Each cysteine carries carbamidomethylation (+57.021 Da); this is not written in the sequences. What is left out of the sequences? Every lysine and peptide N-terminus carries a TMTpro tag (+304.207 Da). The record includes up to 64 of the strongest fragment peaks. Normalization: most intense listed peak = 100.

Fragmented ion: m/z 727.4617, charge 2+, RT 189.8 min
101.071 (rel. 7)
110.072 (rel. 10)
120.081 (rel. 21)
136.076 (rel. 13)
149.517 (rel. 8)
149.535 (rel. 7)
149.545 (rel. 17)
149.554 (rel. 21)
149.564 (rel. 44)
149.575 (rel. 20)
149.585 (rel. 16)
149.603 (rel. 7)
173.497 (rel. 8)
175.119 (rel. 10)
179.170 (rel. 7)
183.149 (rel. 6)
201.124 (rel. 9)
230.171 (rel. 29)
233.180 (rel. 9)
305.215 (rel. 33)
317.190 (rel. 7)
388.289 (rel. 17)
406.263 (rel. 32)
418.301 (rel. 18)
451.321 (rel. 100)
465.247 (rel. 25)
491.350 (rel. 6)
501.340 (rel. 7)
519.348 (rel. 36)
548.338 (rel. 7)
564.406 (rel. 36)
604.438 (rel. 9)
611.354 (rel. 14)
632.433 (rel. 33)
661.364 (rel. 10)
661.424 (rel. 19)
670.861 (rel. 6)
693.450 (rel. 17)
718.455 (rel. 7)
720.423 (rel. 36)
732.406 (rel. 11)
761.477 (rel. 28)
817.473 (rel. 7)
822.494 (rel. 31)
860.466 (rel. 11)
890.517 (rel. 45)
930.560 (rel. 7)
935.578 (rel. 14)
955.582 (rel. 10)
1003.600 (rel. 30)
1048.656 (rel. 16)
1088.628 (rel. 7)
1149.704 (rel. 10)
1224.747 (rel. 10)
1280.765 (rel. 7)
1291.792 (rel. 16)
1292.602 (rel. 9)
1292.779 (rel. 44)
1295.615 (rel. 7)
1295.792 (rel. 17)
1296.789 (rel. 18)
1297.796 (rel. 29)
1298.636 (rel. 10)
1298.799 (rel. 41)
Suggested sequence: TLIEELK
Est. probability: 50%
Other contenders: TLLEEIK - 50%
The sequence fits with Ile and with Leu.
Peaks accounted for (top candidate):
y1: 451.321
y2: 564.406
y3: 693.450
y4: 822.494
y5: 935.578
y6: 1048.656
b1: 406.263
b2: 519.348
b3: 632.433
b4: 761.477
b5: 890.517
b6: 1003.600
b2-H2O: 501.340
a2: 491.350
a3: 604.438
parent-H2O++: 718.455
tag ion: 305.215

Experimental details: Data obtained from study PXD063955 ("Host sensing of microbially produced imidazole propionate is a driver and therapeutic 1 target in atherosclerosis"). organism=Mus musculus. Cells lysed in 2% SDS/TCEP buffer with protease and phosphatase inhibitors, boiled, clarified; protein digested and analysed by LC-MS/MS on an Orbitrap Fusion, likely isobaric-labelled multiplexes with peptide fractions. The peptides result from digestion with trypsin. Measured on Orbitrap Fusion (HCD).